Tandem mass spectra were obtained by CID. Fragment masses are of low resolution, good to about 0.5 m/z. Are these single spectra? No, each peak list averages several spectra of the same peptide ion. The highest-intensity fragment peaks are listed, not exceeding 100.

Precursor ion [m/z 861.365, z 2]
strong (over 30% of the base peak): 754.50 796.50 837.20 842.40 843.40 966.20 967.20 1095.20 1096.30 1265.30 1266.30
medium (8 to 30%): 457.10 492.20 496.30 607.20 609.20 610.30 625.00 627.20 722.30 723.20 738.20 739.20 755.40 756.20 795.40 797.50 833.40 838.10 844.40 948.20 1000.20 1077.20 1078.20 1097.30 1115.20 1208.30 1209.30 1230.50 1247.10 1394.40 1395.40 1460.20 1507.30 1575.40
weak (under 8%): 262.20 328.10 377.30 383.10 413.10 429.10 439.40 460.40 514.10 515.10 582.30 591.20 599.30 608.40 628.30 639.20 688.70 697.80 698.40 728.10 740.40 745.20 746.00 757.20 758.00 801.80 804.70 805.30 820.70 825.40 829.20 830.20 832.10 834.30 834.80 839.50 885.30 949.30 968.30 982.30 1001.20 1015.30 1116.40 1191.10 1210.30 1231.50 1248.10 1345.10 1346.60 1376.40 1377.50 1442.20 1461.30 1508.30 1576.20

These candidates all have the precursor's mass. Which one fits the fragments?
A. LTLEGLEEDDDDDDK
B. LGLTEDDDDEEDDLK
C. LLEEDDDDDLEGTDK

Which one? A, LTLEGLEEDDDDDDK. Matching the b and y ions to the spectrum gives 27 for A, 4 for B and 5 for C.

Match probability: 99%
Explained peaks: y4 (492.20), y5 (607.20), y6 (722.30), y7 (837.20), y8 (966.20), y9 (1095.20), y10 (1208.30), y11 (1265.30), y12 (1394.40), y12²⁺ (697.80), y13²⁺ (754.50), y14²⁺ (804.70), b3 (328.10), b4 (457.10), b5 (514.10), b6 (627.20), b8 (885.30), b11 (1230.50), b14 (1575.40), y8-H2O (948.20), y9-H2O (1077.20), y12-H2O (1376.40), b5-H2O (496.30), b6-H2O (609.20), b7-H2O (738.20), b9-H2O (982.30), a4 (429.10), a6 (599.30), b6-H2O iso1 (610.30), b6 iso1 (628.30), y6 iso1 (723.20), b7-H2O iso1 (739.20), y7 iso1 (838.10), y8-H2O iso1 (949.30), y8 iso1 (967.20), y9 iso1 (1096.30), y10 iso1 (1209.30), b11 iso1 (1231.50), y11 iso1 (1266.30), y12-H2O iso1 (1377.50), y12 iso1 (1395.40)